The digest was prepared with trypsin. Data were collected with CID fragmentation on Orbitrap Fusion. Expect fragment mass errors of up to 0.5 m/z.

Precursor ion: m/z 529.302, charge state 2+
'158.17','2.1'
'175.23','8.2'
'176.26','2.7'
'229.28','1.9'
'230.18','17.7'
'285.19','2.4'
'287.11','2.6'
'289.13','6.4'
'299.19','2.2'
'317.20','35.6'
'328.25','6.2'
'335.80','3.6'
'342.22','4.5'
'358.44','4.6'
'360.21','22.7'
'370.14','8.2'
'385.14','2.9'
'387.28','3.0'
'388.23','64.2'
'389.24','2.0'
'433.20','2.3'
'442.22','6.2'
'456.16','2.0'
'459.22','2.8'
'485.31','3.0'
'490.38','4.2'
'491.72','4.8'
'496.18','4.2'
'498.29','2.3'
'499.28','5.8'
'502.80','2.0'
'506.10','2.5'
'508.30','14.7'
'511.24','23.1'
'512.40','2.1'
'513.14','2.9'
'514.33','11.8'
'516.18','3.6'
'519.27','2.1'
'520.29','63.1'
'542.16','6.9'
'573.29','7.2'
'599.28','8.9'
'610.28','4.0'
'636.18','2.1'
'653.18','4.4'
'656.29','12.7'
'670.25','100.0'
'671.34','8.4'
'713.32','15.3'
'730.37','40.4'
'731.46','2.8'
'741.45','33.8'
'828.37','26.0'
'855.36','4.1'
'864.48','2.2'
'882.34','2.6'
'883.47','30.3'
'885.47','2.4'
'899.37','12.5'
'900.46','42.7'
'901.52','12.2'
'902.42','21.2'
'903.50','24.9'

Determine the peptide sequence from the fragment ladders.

The 2+ precursor ion, m/z 529.302, has neutral mass 1056.589 Da.

y ions: C-terminus first, starting mass water plus a proton (19.018):
y1 175.23: +156.21 = R
y(n) 459.22: +283.99 = a gap that may be F + H, or H + M(+15.99), or Q + R (this step gives no order)
y(n) 516.18: +56.96 = G
y(n) 573.29: +57.11 = G
y(n) 670.25: +96.96 = P
y(n) 741.45: +71.20 = A
MH+ - last y ion: 316.15 = S with the terminal +229.16

b ladder, read from the N-terminal end, beginning with a proton (1.007):
b1 317.20: +316.19 = S with the terminal +229.16
b2 388.23: +71.03 = A
b3 485.31: +97.08 = P
b4 542.16: +56.85 = G
b5 599.28: +57.12 = G
b6 656.29: +57.01 = G
b7 713.32: +57.03 = G
b(n) 883.47: +170.15 = a gap that may be A + V, or G + L/I (this step gives no order)
MH+ minus water minus the last b ion: 156.12 = R

Reading, N- to C-terminus: [TMT6plex]-SAPGGGG<gap 170.15>R (unresolved stretches are given as masses).

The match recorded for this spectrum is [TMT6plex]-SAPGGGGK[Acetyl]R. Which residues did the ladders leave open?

170.15: K[Acetyl], 170.106 by calculation
Peptide mass: 1056.588 Da (calculated).

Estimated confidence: almost certain, 99%
Marked peaks: 670.25 [y7] | 388.23 [b2] | 520.29 [precursor-H2O++] | 317.20 [b1] | 741.45 [y8] | 883.47 [b8] | 360.21 [a2] | 230.18 [y4++] | 713.32 [b7] | 656.29 [b6] | 514.33 [a4] | 599.28 [b5] | 671.34 [y7 13C] | 370.14 [b2-H2O] | 175.23 [y1] | 573.29 [y6] | 542.16 [b4] | 289.13 [a1] | 328.25 [y2-NH3] | 499.28 [y5-NH3] | 335.80 [y7++] | 516.18 [y5] | 485.31 [b3] | 385.14 [y3-NH3] | 459.22 [y4] | 287.11 [y6++] | 498.29 [y5-H2O] | 158.17 [y1-NH3] | 389.24 [b2 13C]